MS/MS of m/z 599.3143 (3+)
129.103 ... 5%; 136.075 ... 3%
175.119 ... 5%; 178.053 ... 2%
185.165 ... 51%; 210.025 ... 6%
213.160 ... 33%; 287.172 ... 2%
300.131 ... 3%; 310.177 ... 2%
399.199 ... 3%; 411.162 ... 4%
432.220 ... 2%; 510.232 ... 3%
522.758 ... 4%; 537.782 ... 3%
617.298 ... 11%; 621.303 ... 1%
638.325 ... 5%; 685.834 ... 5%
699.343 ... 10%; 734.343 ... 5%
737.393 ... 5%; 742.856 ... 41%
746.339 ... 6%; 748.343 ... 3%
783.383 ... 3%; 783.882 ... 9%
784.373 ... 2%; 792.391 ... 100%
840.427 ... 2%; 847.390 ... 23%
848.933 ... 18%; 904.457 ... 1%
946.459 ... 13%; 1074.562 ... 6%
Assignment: VLVND[-18.0106]AQKVTEGQQER
Estimated confidence: strong, 85%
Competing matches: none close
Theoretical neutral mass: 1794.9224 Da | Precursor error: -0.8 ppm | Explained intensity: 85% | Bonds covered: 11 of 15 | Protein: Transcription intermediary factor 1-beta (TRIM28, Q13263) | Position in protein: 312-327 | Species: Homo sapiens
Fragment assignments:
792.391: y14++
185.165: a2+
742.856: y13++
213.160: b2+
847.390: y7+
848.933: y15++
946.459: y8+
617.298: y5+
783.882: y14-NH3++
746.339: y6+
1074.562: y9+
685.834: y12++
175.119: y1+
734.343: y13-NH3++
411.162: int. ND[-18.0106]AQ
537.782: y9++
783.383: y14-H2O++
432.220: y3+
840.427: y15-NH3++

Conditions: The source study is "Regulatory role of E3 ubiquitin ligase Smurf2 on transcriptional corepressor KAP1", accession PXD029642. The biological material was derived from Homo sapiens. Conditions of this sample: strain: HEK293T; material: cells; genotype: FLAG-KAP1 overexpression. Protease: trypsin. Tandem mass spectra were obtained on Q Exactive by means of HCD fragmentation.